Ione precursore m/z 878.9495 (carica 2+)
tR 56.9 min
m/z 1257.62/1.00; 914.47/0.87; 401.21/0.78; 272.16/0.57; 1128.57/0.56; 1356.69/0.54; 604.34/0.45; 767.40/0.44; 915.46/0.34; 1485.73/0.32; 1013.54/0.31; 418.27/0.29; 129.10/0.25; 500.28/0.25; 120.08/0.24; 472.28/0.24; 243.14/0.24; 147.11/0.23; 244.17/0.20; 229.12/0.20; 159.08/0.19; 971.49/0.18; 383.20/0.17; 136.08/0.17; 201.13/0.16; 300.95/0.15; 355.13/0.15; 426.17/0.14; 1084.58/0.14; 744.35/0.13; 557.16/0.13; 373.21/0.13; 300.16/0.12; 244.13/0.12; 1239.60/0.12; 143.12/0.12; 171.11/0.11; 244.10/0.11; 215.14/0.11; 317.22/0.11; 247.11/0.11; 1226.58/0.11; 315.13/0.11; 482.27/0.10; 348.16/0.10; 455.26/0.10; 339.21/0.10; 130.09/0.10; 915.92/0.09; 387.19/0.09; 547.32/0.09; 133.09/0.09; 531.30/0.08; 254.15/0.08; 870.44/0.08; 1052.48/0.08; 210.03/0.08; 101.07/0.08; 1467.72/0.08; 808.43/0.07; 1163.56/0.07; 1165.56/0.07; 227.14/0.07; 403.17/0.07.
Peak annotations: {"y1 +K": 147.11, "y3 +GL": 317.22, "y4 +T": 418.27, "y5 +E": 547.32, "y6 +G": 604.34, "y7 +Y": 767.40, "y8 +F": 914.47, "y9 +V": 1013.54, "y10 +D": 1128.57, "y11 +E": 1257.62, "y12 +V": 1356.69, "y13 +E": 1485.73, "b2 +TG": 159.08, "b3 +I": 272.16, "b4 +E": 401.21, "b5 +V": 500.28, "b7 +ED": 744.35, "y1-18": 129.10, "y1-17": 130.09, "y11-18": 1239.60, "y13-18": 1467.72, "b3-18": 254.15, "b4-18": 383.20, "b5-18": 482.27, "a3": 244.17, "a4": 373.21, "a5": 472.28, "precursor-17^2": 870.44, "int. GI-28": 143.12, "int. GI": 171.11, "int. EV-28": 201.13, "int. IE-28": 215.14, "int. EV": 229.12, "int. IE": 243.14, "int. GIE": 300.16, "imm(F)": 120.08, "imm(Y)": 136.08}
Putative peptide: TGIEVEDVFYGETGLK, almost certain
PTMs: none | Chemical formula: C79H121N17O28 | Error: +15.8 ppm | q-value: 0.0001 | From protein: Phenylalanine--tRNA ligase beta subunit (pheT, A0AAW9K3W0) | Precursor neutral mass: 1755.884 Da | Residues whose order the peaks leave open: T1-G2, G14-L15

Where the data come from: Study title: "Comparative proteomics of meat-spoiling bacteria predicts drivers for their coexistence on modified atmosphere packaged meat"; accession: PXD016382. Conditions of this sample: material: bacterial cells; medium: meat simulation medium; time: exponential growth phase. Cleaved with trypsin. Spectra were recorded on Q Exactive HF-X using HCD fragmentation.